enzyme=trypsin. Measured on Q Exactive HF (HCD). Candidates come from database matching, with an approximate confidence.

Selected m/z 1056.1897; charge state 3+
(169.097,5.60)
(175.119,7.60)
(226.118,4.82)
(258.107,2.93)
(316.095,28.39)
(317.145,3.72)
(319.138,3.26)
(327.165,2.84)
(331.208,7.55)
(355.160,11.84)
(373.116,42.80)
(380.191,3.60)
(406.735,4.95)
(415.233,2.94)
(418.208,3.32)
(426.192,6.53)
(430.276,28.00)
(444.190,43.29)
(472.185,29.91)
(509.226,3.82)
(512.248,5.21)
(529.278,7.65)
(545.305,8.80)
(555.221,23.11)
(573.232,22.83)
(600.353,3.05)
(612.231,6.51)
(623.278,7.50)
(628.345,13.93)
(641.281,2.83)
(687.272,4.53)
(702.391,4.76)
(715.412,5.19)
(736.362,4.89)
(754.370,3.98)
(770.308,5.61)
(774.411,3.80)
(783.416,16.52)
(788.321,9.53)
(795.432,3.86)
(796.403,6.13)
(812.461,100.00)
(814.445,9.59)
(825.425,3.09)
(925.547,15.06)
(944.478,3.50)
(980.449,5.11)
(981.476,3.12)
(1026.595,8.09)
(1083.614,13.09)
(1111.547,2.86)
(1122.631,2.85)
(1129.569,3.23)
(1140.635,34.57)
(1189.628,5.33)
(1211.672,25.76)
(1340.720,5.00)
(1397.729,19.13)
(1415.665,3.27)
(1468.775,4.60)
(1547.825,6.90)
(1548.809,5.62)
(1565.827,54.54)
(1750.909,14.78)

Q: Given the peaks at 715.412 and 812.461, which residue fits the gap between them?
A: The separation is 97.049, consistent with proline (P) at residue mass 97.053.

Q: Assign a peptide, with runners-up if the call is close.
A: {"QGMGVTGGTPLGFNVGQPAGEAGGTLPGLDVGVR": "probable"}

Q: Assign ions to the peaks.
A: 169.097: int(PA); 175.119: y(1); 226.118: int(QP); 258.107: int(AGE); 317.145: int(TGGT); 319.138: int(GFN); 331.208: y(3); 355.160: int(PAGE); 406.735: y(8)(2+); 415.233: int(PLGF); 418.208: int(GFNV); 430.276: y(4); 529.278: int(PLGFN); 545.305: y(5); 628.345: int(PLGFNV); 715.412: y(7); 774.411: y(17)-H2O(2+); 783.416: y(17)(2+); 795.432: y(8)-NH3; 812.461: y(8); 925.547: y(9); 981.476: b(11)-H2O; 1026.595: y(10); 1083.614: y(11); 1122.631: y(12)-H2O; 1140.635: y(12); 1189.628: y(25)(2+); 1211.672: y(13); 1340.720: y(14); 1397.729: y(15); 1468.775: y(16); 1547.825: y(17)-H2O; 1548.809: y(17)-NH3; 1565.827: y(17); 1750.909: y(19)

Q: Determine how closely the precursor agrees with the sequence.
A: By calculation the m/z is 1056.2032, which means an error of -12.8 ppm.

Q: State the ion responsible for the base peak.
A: m/z 812.461 is due to y(8), that is, the last 8 residues (PGLDVGVR), charge 1+.